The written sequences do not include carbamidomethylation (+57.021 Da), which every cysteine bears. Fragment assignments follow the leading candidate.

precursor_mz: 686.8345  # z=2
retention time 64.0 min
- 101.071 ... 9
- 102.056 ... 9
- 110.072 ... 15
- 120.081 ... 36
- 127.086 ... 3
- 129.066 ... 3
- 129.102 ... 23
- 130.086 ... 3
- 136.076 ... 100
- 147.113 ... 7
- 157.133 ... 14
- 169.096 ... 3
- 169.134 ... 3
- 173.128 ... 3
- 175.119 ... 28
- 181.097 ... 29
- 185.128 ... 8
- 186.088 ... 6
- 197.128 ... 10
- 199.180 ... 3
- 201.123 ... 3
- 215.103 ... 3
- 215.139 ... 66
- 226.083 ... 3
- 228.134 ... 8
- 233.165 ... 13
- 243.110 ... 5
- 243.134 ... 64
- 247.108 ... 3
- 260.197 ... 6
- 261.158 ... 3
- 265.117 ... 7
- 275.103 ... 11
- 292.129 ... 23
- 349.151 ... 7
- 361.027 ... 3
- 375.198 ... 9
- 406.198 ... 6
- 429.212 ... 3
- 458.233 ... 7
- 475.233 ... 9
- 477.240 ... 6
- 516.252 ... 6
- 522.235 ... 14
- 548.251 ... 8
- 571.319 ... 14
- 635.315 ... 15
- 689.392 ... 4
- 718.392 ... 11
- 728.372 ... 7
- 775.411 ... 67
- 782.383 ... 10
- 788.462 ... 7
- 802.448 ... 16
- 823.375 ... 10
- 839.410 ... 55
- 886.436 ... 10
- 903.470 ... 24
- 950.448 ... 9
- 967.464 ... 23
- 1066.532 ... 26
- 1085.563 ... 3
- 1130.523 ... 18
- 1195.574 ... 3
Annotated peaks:
ion	m/z
y1+	175.119
y3+	375.198
y4+	522.235
y5+	635.315
y6+	782.383
y7+	839.410
y8+	967.464
y9+	1130.523
b2+	243.134
b3+	406.198
y4-CH4SO+	458.233
y5-CH4SO+	571.319
y6-CH4SO+	718.392
y7-CH4SO+	775.411
y8-CH4SO+	903.470
y8-NH3+	950.448
y8-H2O++	475.233
y9-CH4SO+	1066.532
y10-CH4SO+	1195.574
b4-H2O+	516.252
a2+	215.139
int. QG	186.088
int. FL-CO	233.165
int. FL	261.158
int. YQ	292.129
int. YQG	349.151
imm Q	101.071
imm E	102.056
imm F	120.081
imm Y	136.076
Possible identities:
1) LEYQGFLM[+15.9949]AER (secure, 99%)
Chemical formula: C61H93N15O19S
Calculated monoisotopic mass: 1371.6493 Da
Matched intensity: 73%
Bonds covered: 8 of 10
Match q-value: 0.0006
Protein match: Uncharacterized protein (DPMN_096613, A0A9D4LA69)
Taxon: Dreissena polymorpha
Measured neutral mass: 1371.654 Da
Order taken from the database: L1-E2, A9-E10

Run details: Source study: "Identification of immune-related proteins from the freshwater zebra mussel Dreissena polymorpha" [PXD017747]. The biological material was derived from Dreissena polymorpha. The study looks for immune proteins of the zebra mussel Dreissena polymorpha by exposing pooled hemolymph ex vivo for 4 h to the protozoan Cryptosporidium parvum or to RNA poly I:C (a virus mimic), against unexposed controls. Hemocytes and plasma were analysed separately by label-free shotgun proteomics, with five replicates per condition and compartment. Protein digestion was performed with trypsin. Recorded on Q Exactive HF.